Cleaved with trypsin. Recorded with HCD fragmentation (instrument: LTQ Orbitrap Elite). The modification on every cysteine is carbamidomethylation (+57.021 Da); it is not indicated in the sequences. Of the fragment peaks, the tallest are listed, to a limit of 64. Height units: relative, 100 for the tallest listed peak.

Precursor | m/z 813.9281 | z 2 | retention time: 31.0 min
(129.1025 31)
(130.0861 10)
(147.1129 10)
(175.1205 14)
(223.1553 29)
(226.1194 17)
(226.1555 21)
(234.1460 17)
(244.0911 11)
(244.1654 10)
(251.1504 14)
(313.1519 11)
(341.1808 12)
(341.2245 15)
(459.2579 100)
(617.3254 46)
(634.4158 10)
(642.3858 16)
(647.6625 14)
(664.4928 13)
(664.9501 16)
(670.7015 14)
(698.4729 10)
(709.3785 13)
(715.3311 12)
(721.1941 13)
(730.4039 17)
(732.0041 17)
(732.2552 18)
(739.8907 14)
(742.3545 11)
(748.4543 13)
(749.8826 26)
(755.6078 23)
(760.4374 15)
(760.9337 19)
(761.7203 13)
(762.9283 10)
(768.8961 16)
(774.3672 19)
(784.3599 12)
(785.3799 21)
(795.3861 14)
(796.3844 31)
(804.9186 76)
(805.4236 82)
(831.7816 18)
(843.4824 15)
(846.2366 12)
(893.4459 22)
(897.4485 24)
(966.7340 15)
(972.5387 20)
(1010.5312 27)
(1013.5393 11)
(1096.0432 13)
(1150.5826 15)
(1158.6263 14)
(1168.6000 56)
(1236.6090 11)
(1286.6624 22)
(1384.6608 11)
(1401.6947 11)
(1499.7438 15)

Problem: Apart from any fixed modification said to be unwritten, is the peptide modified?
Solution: The answer is no.

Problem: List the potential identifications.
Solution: KPDQWEIIGTPQSK 0.99

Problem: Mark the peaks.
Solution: 129.1025 -> y(1)-H2O, 130.0861 -> y(1)-NH3, 147.1129 -> y(1), 226.1194 -> int. PQ, 226.1555 -> b(2), 234.1460 -> y(2), 244.0911 -> int. DQ, 313.1519 -> int. PQS, 341.1808 -> b(3), 459.2579 -> y(4), 617.3254 -> y(6), 730.4039 -> y(7), 749.8826 -> y(13) 2+, 784.3599 -> b(6), 804.9186 -> p-H2O 2+, 805.4236 -> p-NH3 2+, 843.4824 -> y(8), 897.4485 -> b(7), 972.5387 -> y(9), 1010.5312 -> b(8), 1150.5826 -> b(10)-H2O, 1158.6263 -> y(10), 1168.6000 -> b(10), 1286.6624 -> y(11), 1384.6608 -> y(12)-NH3, 1401.6947 -> y(12)